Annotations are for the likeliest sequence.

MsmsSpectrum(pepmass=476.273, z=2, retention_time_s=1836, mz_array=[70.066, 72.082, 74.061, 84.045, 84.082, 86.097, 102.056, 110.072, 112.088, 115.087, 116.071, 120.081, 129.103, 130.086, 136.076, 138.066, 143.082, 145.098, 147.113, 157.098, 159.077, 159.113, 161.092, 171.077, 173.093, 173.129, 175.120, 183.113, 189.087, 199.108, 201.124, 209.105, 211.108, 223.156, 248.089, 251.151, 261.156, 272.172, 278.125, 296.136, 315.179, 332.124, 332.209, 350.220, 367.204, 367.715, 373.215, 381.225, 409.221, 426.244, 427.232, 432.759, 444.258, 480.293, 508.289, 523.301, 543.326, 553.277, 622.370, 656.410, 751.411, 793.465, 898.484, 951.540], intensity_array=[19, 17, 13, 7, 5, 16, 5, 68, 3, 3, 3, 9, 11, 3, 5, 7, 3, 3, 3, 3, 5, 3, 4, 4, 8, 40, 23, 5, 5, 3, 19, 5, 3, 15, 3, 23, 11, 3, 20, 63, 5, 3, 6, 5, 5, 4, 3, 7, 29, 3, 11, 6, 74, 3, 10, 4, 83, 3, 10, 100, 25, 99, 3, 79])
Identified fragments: 175.120 = y1 +R, 444.258 = y4 +PTA, 543.326 = y5 +V, 656.410 = y6 +L, 793.465 = y7 +H, 432.759 = y8(2+) +A, 159.077 = b2 +SA, 296.136 = b3 +H, 409.221 = b4 +L, 508.289 = b5 +V, 426.244 = y4-H2O, 427.232 = y4-NH3, 278.125 = b3-H2O, 381.225 = a4, 480.293 = a5, 951.540 = prec, 145.098 = int TA-CO, 173.093 = int TA, 199.108 = int PT, 209.105 = int AH, 223.156 = int HL-CO, 251.151 = int HL, 350.220 = int HLV, 70.066 = imm. P, 72.082 = imm. V, 74.061 = imm. T, 86.097 = imm. L/I, 110.072 = imm. H, 112.088 = imm. R-NH3
Ranking:
- SAHLVPTAR [0.99]
Mods: none; Chemical formula: C41H70N14O12; Theoretical neutral mass: 950.5298 Da; Explained intensity: 77%; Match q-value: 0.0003; From protein: Obscurin-like protein 1 (OBSL1, O75147); Neutral mass: 950.531 Da; Stretches of unproven order: P6-A8

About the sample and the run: Sample: Homo sapiens. Recorded for this sample: extract: MHC class I immunoprecipitated peptides. Digestion protocol: none (no protease). Which instrument? orbitrap.